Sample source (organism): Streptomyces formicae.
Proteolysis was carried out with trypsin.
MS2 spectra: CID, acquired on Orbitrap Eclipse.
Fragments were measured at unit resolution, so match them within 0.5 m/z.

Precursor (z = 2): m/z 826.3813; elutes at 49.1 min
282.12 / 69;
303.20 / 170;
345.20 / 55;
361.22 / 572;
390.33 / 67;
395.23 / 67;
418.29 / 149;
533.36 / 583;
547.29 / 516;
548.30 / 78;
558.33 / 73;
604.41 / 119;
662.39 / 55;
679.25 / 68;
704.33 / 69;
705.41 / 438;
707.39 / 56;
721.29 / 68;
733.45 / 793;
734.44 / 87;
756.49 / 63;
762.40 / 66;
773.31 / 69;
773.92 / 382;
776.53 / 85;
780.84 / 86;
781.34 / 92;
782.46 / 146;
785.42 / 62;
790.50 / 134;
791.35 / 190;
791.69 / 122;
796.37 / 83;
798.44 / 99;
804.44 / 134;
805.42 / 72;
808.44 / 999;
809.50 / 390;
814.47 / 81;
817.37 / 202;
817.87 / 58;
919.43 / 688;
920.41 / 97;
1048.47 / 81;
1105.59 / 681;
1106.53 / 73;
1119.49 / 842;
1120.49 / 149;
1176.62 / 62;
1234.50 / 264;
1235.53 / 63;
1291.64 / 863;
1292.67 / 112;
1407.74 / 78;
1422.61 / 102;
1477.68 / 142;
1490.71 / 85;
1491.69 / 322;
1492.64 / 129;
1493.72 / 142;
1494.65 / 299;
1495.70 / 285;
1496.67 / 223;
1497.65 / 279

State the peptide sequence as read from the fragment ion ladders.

Charge 2+ and m/z 826.3813 put the neutral mass of the precursor at 1650.748 Da.

Beginning at water plus a proton (19.018), read the y ions from the C-terminus:
y? 361.22: +342.20 = perhaps R + W (order unknown)
y? 547.29: +186.07 = perhaps W, or A + D, or E + G, or S + V (order unknown)
y? 662.39: +115.10 = D
y? 919.43: +257.04 = perhaps A + W, or C(+57.02) + P, or E + Q, or R + T (order unknown)
y? 1048.47: +129.04 = E
y? 1119.49: +71.02 = A
y? 1234.50: +115.01 = D
The whole peptide (MH+) lies 417.26 above the last y ion, matching L/I with the terminal +304.21

In the b series, reading runs from the N-terminus and begins at a proton (1.007):
b1 418.29: +417.28 = L/I with the terminal +304.21
b2 533.36: +115.07 = D
b3 604.41: +71.05 = A
b4 733.45: +129.04 = E
b? 1105.59: +372.14 = possibly W + W
b? 1176.62: +71.03 = A
b? 1291.64: +115.02 = D
b? 1477.68: +186.04 = perhaps W, or A + D, or E + G, or S + V (order unknown)
Mass difference, last b ion to MH+ minus H2O: 156.06 = R

So far the sequence reads [TMTpro]-LDAE[257.04 Da]DAD[186.04 Da]R, with masses in place of the unread parts. Leu and Ile weigh the same, so both are written L.

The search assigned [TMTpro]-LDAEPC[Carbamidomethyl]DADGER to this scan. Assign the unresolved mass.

- PC[Carbamidomethyl]: calculated 257.083, observed 257.04
- GE: calculated 186.064, observed 186.04
Peptide mass: 1650.748 Da (calculated).

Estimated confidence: 0.99
Peaks accounted for:
1291.64 → b9
1119.49 → y10
733.45 → b4
919.43 → y8
1105.59 → b7
533.36 → b2
361.22 → y3
547.29 → y5
705.41 → a4
1234.50 → y11
817.37 → precursor-H2O++
1120.49 → y10 M+1
418.29 → b1
1477.68 → b11
604.41 → b3
1292.67 → b9 M+1
920.41 → y8 M+1
734.44 → b4 M+1
1048.47 → y9
548.30 → y5 M+1
1106.53 → b7 M+1
390.33 → a1
1235.53 → y11 M+1
1176.62 → b8
662.39 → y6